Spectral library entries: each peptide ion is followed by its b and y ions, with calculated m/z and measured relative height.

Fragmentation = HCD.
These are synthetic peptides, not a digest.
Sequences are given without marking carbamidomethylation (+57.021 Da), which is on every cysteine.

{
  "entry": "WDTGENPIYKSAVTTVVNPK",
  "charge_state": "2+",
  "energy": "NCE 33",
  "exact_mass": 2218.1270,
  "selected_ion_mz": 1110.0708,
  "mz": [1516.873, 1461.701, 1306.737, 1143.673, 1076.468, 1015.578, 959.518, 928.546, 913.405, 881.936, 857.509, 758.441, 703.268, 589.225, 457.277, 358.208, 302.114, 244.166, 147.113],
  "abundance": [220, 60, 230, 210, 110, 270, 200, 110, 110, 100, 60, 260, 90, 90, 110, 420, 70, 1000, 200],
  "label": ["y(14)", "b(13)", "y(12)", "y(11)", "b(9)", "y(10)", "y(18)++", "y(9)", "b(8)", "b(16)++", "y(8)", "y(7)", "b(6)", "b(5)", "y(4)", "y(3)", "b(2)", "y(2)", "y(1)"]
}

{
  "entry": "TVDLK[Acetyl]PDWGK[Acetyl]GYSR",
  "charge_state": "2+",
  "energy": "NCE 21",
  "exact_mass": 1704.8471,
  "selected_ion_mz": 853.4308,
  "mz": [1505.738, 1277.627, 1224.626, 1107.522, 997.499, 895.442, 753.373, 709.363, 695.859, 639.317, 599.340, 554.265, 482.236, 429.234, 316.150, 262.151, 201.123],
  "abundance": [30, 100, 10, 1000, 20, 40, 80, 50, 30, 80, 290, 20, 50, 70, 50, 20, 20],
  "label": ["y(12)", "y(10)", "b(10)", "y(9)", "b(8)", "y(7)", "y(12)++", "y(6)", "y(11)++", "y(10)++", "b(5)", "y(9)++", "y(4)", "b(4)", "b(3)", "y(2)", "b(2)"]
}

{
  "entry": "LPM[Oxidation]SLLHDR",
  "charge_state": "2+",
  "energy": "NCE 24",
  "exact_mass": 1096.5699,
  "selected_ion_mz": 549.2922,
  "mz": [984.493, 923.466, 887.440, 808.439, 740.405, 671.380, 653.373, 558.296, 540.289, 492.750, 445.212, 444.224, 427.205, 358.180, 290.146, 211.144, 175.119],
  "abundance": [20, 60, 100, 20, 80, 30, 30, 40, 330, 1000, 20, 150, 80, 20, 30, 40, 80],
  "label": ["y(8)", "b(8)", "y(7)", "b(7)", "y(6)", "b(6)", "y(5)", "b(5)", "y(4)", "y(8)++", "b(4)", "y(7)++", "y(3)", "b(3)", "y(2)", "b(2)", "y(1)"]
}

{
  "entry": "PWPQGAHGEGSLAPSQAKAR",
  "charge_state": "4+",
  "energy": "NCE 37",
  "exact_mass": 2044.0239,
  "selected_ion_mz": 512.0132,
  "mz": [1271.670, 1104.486, 1085.606, 1028.585, 941.553, 881.453, 828.469, 768.898, 757.432, 704.868, 660.379, 644.807, 637.309, 624.311, 587.971, 573.347, 552.747, 543.307, 509.230, 480.720, 445.288, 414.738, 379.219, 374.251, 330.693, 284.139, 246.156, 223.148, 175.119],
  "abundance": [30, 10, 30, 10, 30, 20, 200, 20, 1000, 30, 390, 10, 30, 20, 20, 170, 50, 20, 20, 10, 230, 50, 460, 90, 80, 470, 50, 10, 120],
  "label": ["y(13)", "b(11)", "y(11)", "y(10)", "y(9)", "y(18)++", "y(8)", "y(16)++", "y(7)", "y(14)++", "y(6)", "b(13)++", "b(6)", "b(19)+++", "y(18)+++", "y(5)", "b(11)++", "y(11)++", "b(10)++", "b(9)++", "y(4)", "y(8)++", "y(7)++", "y(3)", "y(6)++", "b(2)", "y(2)", "y(4)++", "y(1)"]
}

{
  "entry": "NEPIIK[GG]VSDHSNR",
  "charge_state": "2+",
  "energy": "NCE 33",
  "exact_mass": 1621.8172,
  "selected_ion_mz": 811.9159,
  "mz": [1379.739, 1282.686, 1169.602, 1056.518, 814.380, 754.894, 715.312, 690.373, 641.847, 628.280, 585.305, 567.314, 528.763, 513.253, 454.230, 376.194, 341.146, 289.162, 244.093, 175.119],
  "abundance": [260, 80, 210, 430, 300, 50, 310, 1000, 60, 70, 220, 70, 60, 260, 70, 70, 110, 40, 150, 50],
  "label": ["y(11)", "y(10)", "y(9)", "y(8)", "y(7)", "y(12)++", "y(6)", "y(11)++", "y(10)++", "y(5)", "y(9)++", "b(5)", "y(8)++", "y(4)", "b(4)", "y(3)", "b(3)", "y(2)", "b(2)", "y(1)"]
}